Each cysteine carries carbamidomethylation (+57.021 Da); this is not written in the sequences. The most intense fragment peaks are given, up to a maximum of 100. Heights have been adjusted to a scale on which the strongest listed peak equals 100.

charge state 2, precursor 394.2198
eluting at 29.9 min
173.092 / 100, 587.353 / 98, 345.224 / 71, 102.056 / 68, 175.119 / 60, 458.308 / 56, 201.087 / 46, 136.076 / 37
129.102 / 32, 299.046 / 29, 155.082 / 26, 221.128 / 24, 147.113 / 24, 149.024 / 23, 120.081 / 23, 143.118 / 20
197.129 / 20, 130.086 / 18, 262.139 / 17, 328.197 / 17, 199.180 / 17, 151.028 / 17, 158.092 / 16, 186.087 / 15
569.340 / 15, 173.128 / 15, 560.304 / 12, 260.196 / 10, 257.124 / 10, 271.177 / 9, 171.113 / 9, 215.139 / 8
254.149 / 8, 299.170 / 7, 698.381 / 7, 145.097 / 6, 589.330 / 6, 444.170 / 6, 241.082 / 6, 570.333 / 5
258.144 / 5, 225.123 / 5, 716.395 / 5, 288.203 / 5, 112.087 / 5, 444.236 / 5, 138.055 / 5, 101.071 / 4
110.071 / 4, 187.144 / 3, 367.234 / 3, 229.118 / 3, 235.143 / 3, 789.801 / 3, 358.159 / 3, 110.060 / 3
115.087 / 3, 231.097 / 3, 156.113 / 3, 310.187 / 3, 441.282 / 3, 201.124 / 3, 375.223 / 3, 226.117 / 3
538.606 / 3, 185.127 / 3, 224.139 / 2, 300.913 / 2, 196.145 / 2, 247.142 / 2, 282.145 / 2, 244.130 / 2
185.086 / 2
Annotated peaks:
* 175.119 = y1+ +R
* 288.203 = y2+ +I
* 345.224 = y3+ +G
* 458.308 = y4+ +L
* 587.353 = y5+ +E
* 716.395 = y6+ +E
* 201.087 = b2+ +AE
* 158.092 = y1-NH3+
* 271.177 = y2-NH3+
* 328.197 = y3-NH3+
* 441.282 = y4-NH3+
* 569.340 = y5-H2O+
* 698.381 = y6-H2O+
* 173.092 = a2+
* 143.118 = internal-LG-CO
* 171.113 = internal-LG
* 102.056 = Imm-E
* 112.087 = Imm-R-NH3
Leading candidate: AEELGIR - medium, 75%; else AEELGLR - very low, 25%
I/L variants: identical fragment masses.
Observed mass: 786.425 Da

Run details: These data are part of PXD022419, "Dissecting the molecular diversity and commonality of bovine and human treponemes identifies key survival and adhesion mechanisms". Sample details: material: cell pellet. The proteins underwent trypsin digestion. Mass spectrometer used: Q Exactive.